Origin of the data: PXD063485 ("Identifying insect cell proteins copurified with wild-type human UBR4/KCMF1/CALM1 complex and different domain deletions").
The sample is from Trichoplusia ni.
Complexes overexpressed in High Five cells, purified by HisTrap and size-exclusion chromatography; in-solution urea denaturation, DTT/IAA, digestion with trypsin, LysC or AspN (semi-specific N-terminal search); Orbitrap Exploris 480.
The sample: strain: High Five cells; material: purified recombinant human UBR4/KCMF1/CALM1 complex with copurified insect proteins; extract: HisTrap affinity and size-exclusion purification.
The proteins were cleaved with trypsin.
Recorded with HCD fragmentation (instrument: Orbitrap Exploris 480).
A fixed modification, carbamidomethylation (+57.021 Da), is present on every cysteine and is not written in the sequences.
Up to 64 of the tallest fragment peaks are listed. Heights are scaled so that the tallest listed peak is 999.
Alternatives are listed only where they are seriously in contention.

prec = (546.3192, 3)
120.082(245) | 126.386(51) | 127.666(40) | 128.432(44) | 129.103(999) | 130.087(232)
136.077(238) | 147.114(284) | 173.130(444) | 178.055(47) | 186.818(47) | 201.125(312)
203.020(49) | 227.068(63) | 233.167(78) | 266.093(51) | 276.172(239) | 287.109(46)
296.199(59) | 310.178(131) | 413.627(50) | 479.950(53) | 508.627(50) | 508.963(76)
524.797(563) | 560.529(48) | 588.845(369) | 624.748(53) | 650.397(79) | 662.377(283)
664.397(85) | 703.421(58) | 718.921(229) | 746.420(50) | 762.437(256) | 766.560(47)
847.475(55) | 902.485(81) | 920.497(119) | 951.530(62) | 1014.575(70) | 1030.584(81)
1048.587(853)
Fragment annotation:
mz,ion
147.11,y1
310.18,y2
951.53,y8
1048.59,y9
524.80,y9²⁺
588.85,y10²⁺
662.38,y11²⁺
718.92,y12²⁺
762.44,y13²⁺
508.63,y13³⁺
201.13,b2
664.40,b12²⁺
129.10,y1-H2O
130.09,y1-NH3
1030.58,y9-H2O
296.20,b3-H2O
173.13,a2
276.17,int. FK
120.08,imm F
136.08,imm Y
508.96,y13³⁺ isotope
Leading candidate: ISIFKPGLRDTVYK - confident, 99%
Calculated mass: 1635.9348 Da; Precursor error: +0.6 ppm; Explained intensity: 83%; From protein: Single-stranded DNA-binding protein, mitochondrial (LOC113508427, A0A7E5X262); Residues: 86-99; Species: Trichoplusia ni; Measured neutral mass: 1635.936 Da